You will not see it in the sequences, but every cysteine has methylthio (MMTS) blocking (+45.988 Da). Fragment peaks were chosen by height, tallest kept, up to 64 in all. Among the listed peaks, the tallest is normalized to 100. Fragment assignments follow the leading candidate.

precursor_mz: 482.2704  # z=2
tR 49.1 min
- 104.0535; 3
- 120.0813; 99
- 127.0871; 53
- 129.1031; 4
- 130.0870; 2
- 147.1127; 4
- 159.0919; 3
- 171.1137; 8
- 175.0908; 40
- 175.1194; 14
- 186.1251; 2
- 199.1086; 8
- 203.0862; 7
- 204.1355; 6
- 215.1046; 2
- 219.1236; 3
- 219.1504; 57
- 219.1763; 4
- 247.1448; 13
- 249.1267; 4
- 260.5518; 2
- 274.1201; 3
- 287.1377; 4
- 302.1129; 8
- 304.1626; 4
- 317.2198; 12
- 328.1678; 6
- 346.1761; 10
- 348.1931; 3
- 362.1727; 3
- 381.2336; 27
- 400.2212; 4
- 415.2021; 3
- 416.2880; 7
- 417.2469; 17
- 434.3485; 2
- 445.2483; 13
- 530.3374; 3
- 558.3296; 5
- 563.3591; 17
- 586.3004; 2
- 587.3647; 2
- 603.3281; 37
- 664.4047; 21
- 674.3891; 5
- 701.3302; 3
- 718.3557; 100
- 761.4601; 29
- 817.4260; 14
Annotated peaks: 147.1127 = y1 +K; 204.1355 = y2 +G; 317.2198 = y3 +L; 416.2880 = y4 +V; 563.3591 = y5 +F; 664.4047 = y6 +T; 761.4601 = y7 +P; 381.2336 = y7^2+; 203.0862 = b2 +AM; 817.4260 = b8; 129.1031 = y1-H2O; 130.0870 = y1-NH3; 186.1251 = y2-H2O; 175.0908 = a2; 171.1137 = int(LG); 199.1086 = int(PT); 219.1504 = int(FV-CO); 247.1448 = int(FV); 249.1267 = int(TF); 328.1678 = int(PTF-H2O); 346.1761 = int(PTF); 348.1931 = int(TFV); 445.2483 = int(PTFV); 558.3296 = int(PTFVL); 104.0535 = imm. M; 120.0813 = imm. F
Proposed peptide: AMPTFVLGK
Conf.: 99%
Monoisotopic mass: 962.5259 Da
Share of listed intensity explained: 60%
Cleavages seen: 7 of 8
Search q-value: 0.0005
Source protein: Thioredoxin-3, mitochondrial (TRX3, P25372)
Protein positions: 96-104
Protein's organism: Saccharomyces cerevisiae
Measured neutral mass: 962.526 Da

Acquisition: Organism: Saccharomyces cerevisiae. Sample conditions: material: mitochondria; method: Orbitrap Exploris 480, DDA positive mode. The digestion used trypsin.